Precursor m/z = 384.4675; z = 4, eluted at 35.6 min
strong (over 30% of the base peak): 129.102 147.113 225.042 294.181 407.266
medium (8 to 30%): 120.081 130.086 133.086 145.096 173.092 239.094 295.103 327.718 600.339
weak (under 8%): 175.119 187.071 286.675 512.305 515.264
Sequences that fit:
1) TAKDALKDADVLFK (prob. 0.90)
Formula: C69H115N17O22; Theoretical neutral mass: 1533.8403 Da; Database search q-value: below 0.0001; Source protein: NAD(P) transhydrogenase subunit alpha part 1 (CCNA_03414, A0A0H3CC88); Residues: 63-76; Neutral mass: 1533.841 Da
Assignments: 120.081 is F immonium | 129.102 is y1-H2O | 130.086 is y1-NH3 | 145.096 is a2 | 147.113 is y1 | 173.092 is b2 | 187.071 is internal-DA | 294.181 is y2 | 407.266 is y3 | 515.264 is b10^2 | 600.339 is b6

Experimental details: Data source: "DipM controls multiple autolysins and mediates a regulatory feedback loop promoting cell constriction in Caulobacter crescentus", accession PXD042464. The specimen is from Caulobacter vibrioides. Digestion protease: trypsin. Measured on Q Exactive Plus (HCD).